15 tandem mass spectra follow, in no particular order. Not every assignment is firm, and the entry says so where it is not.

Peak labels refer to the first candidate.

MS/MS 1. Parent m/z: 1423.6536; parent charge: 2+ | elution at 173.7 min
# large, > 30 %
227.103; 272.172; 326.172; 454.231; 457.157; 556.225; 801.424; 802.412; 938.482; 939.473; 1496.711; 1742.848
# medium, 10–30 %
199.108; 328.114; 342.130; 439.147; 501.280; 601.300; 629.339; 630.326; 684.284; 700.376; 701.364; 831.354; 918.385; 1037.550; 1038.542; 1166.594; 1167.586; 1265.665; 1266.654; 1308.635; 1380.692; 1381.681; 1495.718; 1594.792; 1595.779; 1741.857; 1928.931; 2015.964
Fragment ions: 272.172 y2, 501.280 y4, 630.326 y5, 701.364 y6, 802.412 y7, 939.473 y8, 1038.542 y9, 1167.586 y10, 1266.654 y11, 1381.681 y12, 1496.711 y13, 1595.779 y14, 1742.848 y15, 1928.931 y16, 2015.964 y17, 1308.635 y22++, 328.114 b3, 457.157 b4, 556.225 b5, 684.284 b6, 831.354 b7, 918.385 b8, 439.147 b4-H2O, 199.108 internal PE-CO, 227.103 internal PE, 326.172 internal PEV, 342.130 internal DPE, 454.231 internal PEVQ, 601.300 internal PEVQF
Best match: DDPEVQFSWFVDDVEVHTAQ(+0.98)TQPR
Match probability: 90%
Competing matches: DDPEVQFSWFVDDVEVHTAQTQ(+0.98)PR (prob. 5%)
The peaks do not settle the modification site.
Molecular formula: C126H180N32O44 | Monoisotopic mass: 2845.2831 Da | Stretches of unproven order: T21-Q22, P23-R24

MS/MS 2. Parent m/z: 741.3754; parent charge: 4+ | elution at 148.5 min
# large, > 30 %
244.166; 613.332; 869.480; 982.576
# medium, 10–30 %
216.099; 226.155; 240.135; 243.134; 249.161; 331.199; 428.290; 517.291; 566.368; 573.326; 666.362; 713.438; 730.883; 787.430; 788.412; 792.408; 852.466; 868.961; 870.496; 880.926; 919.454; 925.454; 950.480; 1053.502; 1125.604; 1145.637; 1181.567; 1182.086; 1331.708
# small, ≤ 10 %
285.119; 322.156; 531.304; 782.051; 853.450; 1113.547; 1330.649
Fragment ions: 244.166 y2, 331.199 y3, 613.332 y6, 869.480 y8, 982.576 y9, 1145.637 y10, 573.326 y10++, 1331.708 y11, 666.362 y11++, 730.883 y12++, 787.430 y13++, 868.961 y14++, 226.155 y2-H2O, 852.466 y8-NH3, 285.119 b3-H2O, 216.099 internal SQ, 243.134 internal LE
Best match: SSQSILHSNGNTYLEWYLQKPGQSPK
Match probability: 85%
Competing matches: none of these (prob. 15%)
Molecular formula: C132H200N36O42 | Monoisotopic mass: 2961.4621 Da | Stretches of unproven order: S1-T12, Q19-K20, P21-Q23, P25-K26

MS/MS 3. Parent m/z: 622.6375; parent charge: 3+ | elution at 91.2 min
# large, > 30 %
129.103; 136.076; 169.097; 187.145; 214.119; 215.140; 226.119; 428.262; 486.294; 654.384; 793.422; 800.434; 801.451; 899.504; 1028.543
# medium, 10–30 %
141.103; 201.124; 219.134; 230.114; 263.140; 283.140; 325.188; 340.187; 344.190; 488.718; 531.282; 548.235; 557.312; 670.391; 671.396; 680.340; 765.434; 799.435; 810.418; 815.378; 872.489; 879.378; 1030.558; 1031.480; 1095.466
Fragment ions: no assignments
Best match: none found

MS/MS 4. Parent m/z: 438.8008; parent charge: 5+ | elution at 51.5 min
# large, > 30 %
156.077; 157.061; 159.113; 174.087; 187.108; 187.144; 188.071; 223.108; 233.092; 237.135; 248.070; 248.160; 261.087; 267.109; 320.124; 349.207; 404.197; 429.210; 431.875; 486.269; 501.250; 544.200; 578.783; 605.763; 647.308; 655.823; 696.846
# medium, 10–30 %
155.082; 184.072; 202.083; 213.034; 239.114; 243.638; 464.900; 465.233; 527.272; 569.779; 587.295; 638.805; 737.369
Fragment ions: no assignments
Best match: no reliable match

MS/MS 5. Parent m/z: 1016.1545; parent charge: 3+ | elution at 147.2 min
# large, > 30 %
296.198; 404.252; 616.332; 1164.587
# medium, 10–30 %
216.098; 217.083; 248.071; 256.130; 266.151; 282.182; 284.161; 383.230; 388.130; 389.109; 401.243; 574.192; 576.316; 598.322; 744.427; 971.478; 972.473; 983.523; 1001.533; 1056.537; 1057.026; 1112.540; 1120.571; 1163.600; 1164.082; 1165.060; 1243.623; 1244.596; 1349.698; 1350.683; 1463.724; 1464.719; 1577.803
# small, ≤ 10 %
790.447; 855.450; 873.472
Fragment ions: 404.252 y4, 616.332 y6, 744.427 y7, 873.472 y8, 1001.533 y9, 1164.587 y10, 1350.683 y11, 1464.719 y12, 1577.803 y13, 971.478 y16++, 1056.537 y18++, 1120.571 y19++, 1164.082 y20++, 401.243 b4, 598.322 y6-H2O, 855.450 y8-H2O, 983.523 y9-H2O, 296.198 b3-H2O, 383.230 b4-H2O, 216.098 internal SQ, 248.071 internal SC(+57.02)
Best match: VTISC(+57.02)SASQGISNYLNWYQQ(+0.98)KPDGTVK picked at isotope +1
Match probability: 35%
Competing matches: VTISC(+57.02)SASQ(+0.98)GISNYLNWYQQ(+0.98)KPDGTVK (prob. 30%); none of these (prob. 35%)
The extra dalton could be deamidation or an isotope peak.

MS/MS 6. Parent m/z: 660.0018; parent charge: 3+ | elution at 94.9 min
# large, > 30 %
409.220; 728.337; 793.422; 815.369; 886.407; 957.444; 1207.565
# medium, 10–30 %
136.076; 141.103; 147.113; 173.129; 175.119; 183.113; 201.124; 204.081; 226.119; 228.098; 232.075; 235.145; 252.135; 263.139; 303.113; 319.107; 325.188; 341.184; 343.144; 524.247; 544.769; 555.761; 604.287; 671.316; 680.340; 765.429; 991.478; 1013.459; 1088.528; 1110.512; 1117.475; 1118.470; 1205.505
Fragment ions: 147.113 y1, 1013.459 y8, 1110.512 y9, 555.761 y9++, 1207.565 y10, 604.287 y10++, 141.103 a2, 136.076 imm. Y
Best match: APQVYVLPPPEEEMTKK with a sodium ion in place of a proton (+21.982 Da) (unlocalised)
Match probability: 40%
Competing matches: none of these (prob. 60%)

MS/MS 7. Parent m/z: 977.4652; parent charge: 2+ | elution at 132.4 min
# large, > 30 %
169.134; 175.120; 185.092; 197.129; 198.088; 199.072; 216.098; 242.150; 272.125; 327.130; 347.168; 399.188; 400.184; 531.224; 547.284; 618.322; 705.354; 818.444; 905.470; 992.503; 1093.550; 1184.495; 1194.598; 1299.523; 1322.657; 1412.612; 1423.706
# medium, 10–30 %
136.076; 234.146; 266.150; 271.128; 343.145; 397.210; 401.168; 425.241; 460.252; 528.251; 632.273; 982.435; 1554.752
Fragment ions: 175.120 y1, 347.168 y3, 460.252 y4, 547.284 y5, 618.322 y6, 705.354 y7, 818.444 y8, 905.470 y9, 992.503 y10, 1093.550 y11, 1194.598 y12, 1322.657 y13, 1423.706 y14, 1554.752 y15, 272.125 b2, 400.184 b3, 531.224 b4, 632.273 b5, 242.150 internal IQ
Best match: (+43.01)-DIQMTQTTSSLSASLGDR
Match probability: 90%
Molecular formula: C77H132N24O33S | Monoisotopic mass: 1952.9109 Da | Stretches of unproven order: D1-I2, G16-D17

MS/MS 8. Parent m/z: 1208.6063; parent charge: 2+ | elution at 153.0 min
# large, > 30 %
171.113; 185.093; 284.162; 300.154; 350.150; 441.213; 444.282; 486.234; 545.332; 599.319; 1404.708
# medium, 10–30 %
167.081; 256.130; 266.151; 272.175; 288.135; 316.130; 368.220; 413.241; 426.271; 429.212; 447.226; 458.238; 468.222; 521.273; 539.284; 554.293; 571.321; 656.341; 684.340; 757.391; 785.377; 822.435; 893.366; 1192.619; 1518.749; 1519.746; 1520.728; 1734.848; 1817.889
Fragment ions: 444.282 y4, 545.332 y5, 822.435 y7, 1192.619 y11, 1404.708 y13, 1518.749 y14, 1817.889 y17, 171.113 b2, 300.154 b3, 486.234 b4, 599.319 b5, 656.341 b6, 785.377 b7, 426.271 y4-H2O, 468.222 b4-H2O, 458.238 a4, 571.321 a5, 757.391 a7, 167.081 internal PS-H2O, 185.093 internal PS, 288.135 internal EW-CO, 316.130 internal EW, 413.241 internal IGEI, 429.212 internal LEW, 1519.746 y14 isotope
Best match: GLEWIGEINPDS(-18.01)STINYTPSLK
Match probability: 30%
Competing matches: GLEWIGEINPDSS(-18.01)TINYTPSLK (prob. 30%); GLEWIGEINPDSST(-18.01)INYTPSLK (prob. 25%); none of these (prob. 15%)
The peaks do not settle the modification site.

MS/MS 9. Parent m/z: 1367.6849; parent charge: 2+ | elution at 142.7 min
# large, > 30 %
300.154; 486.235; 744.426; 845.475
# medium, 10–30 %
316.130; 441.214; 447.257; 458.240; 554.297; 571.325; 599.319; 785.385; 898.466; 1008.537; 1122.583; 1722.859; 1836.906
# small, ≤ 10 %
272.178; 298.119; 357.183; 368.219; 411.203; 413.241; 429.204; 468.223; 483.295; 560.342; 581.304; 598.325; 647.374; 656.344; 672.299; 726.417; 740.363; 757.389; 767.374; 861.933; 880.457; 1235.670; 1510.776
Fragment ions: 447.257 y3, 560.342 y4, 647.374 y5, 744.426 y6, 845.475 y7, 1008.537 y8, 1122.583 y9, 1235.670 y10, 1510.776 y13, 1722.859 y15, 861.933 y15++, 1836.906 y16, 300.154 b3, 486.235 b4, 599.319 b5, 656.344 b6, 785.385 b7, 898.466 b8, 726.417 y6-H2O, 468.223 b4-H2O, 767.374 b7-H2O, 880.457 b8-H2O, 458.240 a4, 571.325 a5, 757.389 a7, 298.119 internal EW-H2O, 316.130 internal EW, 413.241 internal IGEI, 483.295 internal PSLK(+57.02), 598.325 internal PSLK(+57.02)D
Best match: GLEWIGEINPDSSTINYTPSLK(+57.02)DK
Match probability: 65%
Competing matches: GLEWIGEINPDSSTINYTPSLKD(+57.02)K (prob. 10%); none of these (prob. 25%)
The peaks do not settle the modification site.

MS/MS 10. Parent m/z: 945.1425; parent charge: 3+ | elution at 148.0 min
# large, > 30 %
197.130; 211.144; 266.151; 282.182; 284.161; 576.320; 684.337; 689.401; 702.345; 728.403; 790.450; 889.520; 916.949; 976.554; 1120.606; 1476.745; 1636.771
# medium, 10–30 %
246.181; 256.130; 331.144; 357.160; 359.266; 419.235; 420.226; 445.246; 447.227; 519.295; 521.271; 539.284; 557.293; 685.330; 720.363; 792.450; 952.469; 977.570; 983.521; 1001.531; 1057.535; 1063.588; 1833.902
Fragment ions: 246.181 y2, 359.266 y3, 519.295 y4, 576.320 y5, 689.401 y6, 790.450 y7, 889.520 y8, 976.554 y9, 1063.588 y10, 1120.606 y11, 1476.745 y15, 1636.771 y16, 916.949 y18++, 952.469 y19++, 1057.535 y21++, 557.293 b6, 720.363 b7, 1001.531 b10, 256.130 b3-H2O, 539.284 b6-H2O, 702.345 b7-H2O, 983.521 b10-H2O, 197.130 internal PV, 211.144 internal PL, 266.151 internal PSV-H2O, 282.182 internal PLA, 284.161 internal PSV, 331.144 internal LGC(+57.02), 357.160 internal PVC(+57.02), 445.246 internal YPLA, 447.227 internal PSVY
Best match: TTAPSVYPLAPVC(+57.02)GD(-18.01)TTGSSVTLGC(+57.02)LVK
Match probability: 40%
Competing matches: TTAPSVYPLAPVC(+57.02)GDT(-18.01)TGSSVTLGC(+57.02)LVK (prob. 25%); TTAPSVYPLAPVC(+57.02)GDTT(-18.01)GSSVTLGC(+57.02)LVK (prob. 20%)
The peaks do not settle the modification site.

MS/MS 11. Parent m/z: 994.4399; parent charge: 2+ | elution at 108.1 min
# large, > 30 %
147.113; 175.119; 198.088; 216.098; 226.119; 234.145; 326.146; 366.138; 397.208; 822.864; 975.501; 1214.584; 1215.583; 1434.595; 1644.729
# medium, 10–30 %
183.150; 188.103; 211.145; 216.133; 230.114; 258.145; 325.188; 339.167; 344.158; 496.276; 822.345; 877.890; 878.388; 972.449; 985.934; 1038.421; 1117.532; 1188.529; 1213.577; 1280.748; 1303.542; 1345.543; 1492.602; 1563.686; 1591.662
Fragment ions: 147.113 y1, 234.145 y2, 397.208 y3, 496.276 y4, 1303.542 y11, 1434.595 y12, 1644.729 y14, 822.864 y14++, 216.098 b2, 344.158 b3, 822.345 b7, 1038.421 b9, 1345.543 b12, 1492.602 b13, 1591.662 b14, 216.133 y2-H2O, 877.890 y15-H2O++, 878.388 y15-NH3++, 198.088 b2-H2O, 326.146 b3-H2O, 188.103 a2, 1563.686 a14, 985.934 prec-NH3++, 183.150 internal PI-CO, 211.145 internal PI, 226.119 internal QP, 230.114 internal TQ
Best match: NTQPIMDTDGSYFVYSK and a sodium ion in place of a proton (+21.982 Da), position not fixed by the fragments
Match probability: 90%

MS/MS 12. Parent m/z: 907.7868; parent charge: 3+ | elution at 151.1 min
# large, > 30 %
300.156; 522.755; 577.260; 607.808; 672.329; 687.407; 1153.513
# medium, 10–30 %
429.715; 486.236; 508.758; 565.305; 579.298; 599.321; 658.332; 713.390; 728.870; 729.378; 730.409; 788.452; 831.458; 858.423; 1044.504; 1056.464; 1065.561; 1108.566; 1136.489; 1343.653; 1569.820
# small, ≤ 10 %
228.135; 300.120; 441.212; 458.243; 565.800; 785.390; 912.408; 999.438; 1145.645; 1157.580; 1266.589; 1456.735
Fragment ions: 912.408 y8, 999.438 y9, 1056.464 y10, 1153.513 y11, 577.260 y11++, 1266.589 y12, 1136.489 y11-NH3, 729.378 b7-NH3, 858.423 b8-NH3, 429.715 b8-NH3++, 1044.504 b9-NH3, 522.755 b9-NH3++, 1157.580 b10-NH3, 579.298 b10-NH3++, 607.808 b11-NH3++, 300.156 internal GLE, 486.236 internal GLEW
Best match: QRPGHGLEWIGE(-18.01)ILPGSGSTNYNEK
Match probability: 35%
Competing matches: none of these (prob. 65%)

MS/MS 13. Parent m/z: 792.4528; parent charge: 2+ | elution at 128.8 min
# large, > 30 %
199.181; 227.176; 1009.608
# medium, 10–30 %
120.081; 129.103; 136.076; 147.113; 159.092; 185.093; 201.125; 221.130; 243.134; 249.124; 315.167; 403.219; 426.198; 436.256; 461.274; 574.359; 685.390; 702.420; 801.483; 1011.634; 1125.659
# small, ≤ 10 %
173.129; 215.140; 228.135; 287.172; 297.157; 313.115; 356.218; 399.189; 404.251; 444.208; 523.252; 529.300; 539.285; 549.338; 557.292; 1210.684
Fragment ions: 147.113 y1, 404.251 y4, 461.274 y5, 574.359 y6, 702.420 y7, 801.483 y8, 227.176 b2, 356.218 b3, 557.292 b6, 129.103 y1-H2O, 685.390 y7-NH3, 1009.608 y10-H2O, 1210.684 y13-H2O, 539.285 b6-H2O, 199.181 a2, 529.300 a6, 173.129 internal SL-CO, 201.125 internal SL, 215.140 internal LE-CO, 228.135 internal VQ, 243.134 internal LE, 315.167 internal LGGS
Best match: LLESGGP(+15.99)LVQLGGSLK
Match probability: 60%
Competing matches: none of these (prob. 40%)

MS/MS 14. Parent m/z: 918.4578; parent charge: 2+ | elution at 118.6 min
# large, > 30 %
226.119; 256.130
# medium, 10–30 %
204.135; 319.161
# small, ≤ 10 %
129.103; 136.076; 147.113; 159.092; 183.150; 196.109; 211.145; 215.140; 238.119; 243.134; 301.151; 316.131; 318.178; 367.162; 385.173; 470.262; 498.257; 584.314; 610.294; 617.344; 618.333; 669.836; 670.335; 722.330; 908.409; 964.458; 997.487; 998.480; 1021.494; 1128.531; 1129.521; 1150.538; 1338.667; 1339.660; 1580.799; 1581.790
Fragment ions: 147.113 y1, 204.135 y2, 318.178 y3, 617.344 y5, 997.487 y8, 1128.531 y9, 1338.667 y11, 669.836 y11++, 1580.799 y13, 256.130 b3, 385.173 b4, 498.257 b5, 610.294 b11++, 129.103 y1-H2O, 301.151 y3-NH3, 238.119 b3-H2O, 367.162 b4-H2O, 470.262 a5, 183.150 internal LP-CO, 211.145 internal LP, 215.140 internal EL-CO, 243.134 internal EL, 722.330 internal PIMHQD, 159.092 imm. W, 670.335 y11++ isotope, 1339.660 y11 isotope, 1581.790 y13 isotope
Best match: SVS(-18.01)ELPIMHQDWLNGK
Match probability: 45%
Competing matches: S(-18.01)VSELPIMHQDWLNGK (prob. 45%)
The peaks do not settle the modification site.

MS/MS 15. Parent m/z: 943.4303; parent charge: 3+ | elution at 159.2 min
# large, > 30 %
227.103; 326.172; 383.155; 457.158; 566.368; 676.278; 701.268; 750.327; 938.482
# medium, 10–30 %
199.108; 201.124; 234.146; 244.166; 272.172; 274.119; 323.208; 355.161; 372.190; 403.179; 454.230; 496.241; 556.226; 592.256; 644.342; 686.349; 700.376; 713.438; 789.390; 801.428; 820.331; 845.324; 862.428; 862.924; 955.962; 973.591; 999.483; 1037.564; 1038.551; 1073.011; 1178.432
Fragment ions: no assignments
Best match: unknown

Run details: The protein sample was treated with trypsin for digestion. Instrument: Q Exactive HF; fragmentation: HCD.